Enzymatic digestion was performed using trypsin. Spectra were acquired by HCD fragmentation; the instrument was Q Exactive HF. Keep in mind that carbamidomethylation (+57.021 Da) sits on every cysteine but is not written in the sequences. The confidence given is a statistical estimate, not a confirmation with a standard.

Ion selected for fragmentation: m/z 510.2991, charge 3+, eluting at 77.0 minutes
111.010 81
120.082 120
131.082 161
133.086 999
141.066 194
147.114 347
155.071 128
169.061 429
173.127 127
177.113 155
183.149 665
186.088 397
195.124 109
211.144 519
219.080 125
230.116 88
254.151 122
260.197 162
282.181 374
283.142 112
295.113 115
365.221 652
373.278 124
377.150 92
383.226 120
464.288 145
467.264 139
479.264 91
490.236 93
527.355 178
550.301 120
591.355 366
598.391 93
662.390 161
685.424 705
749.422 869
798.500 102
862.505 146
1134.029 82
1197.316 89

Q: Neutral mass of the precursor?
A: 1527.875 Da. Working: subtract the proton mass 1.00728 from the m/z, then multiply by 3.

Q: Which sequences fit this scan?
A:
1. ANPLATVLSAAM(ox)LLK (prob. 0.99)

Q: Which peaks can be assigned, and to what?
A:
- y1, 147.114
- b2-NH3, 169.061
- b2, 186.088
- int SAA, 230.116
- y2, 260.197
- int PLA, 282.181
- b3, 283.142
- y3, 373.278
- int SAAM(ox), 377.150
- b5, 467.264
- y5-CH4SO, 527.355
- b6-H2O, 550.301
- y5, 591.355
- y6-CH4SO, 598.391
- y6, 662.390
- y7-CH4SO, 685.424
- y7, 749.422
- y8, 862.505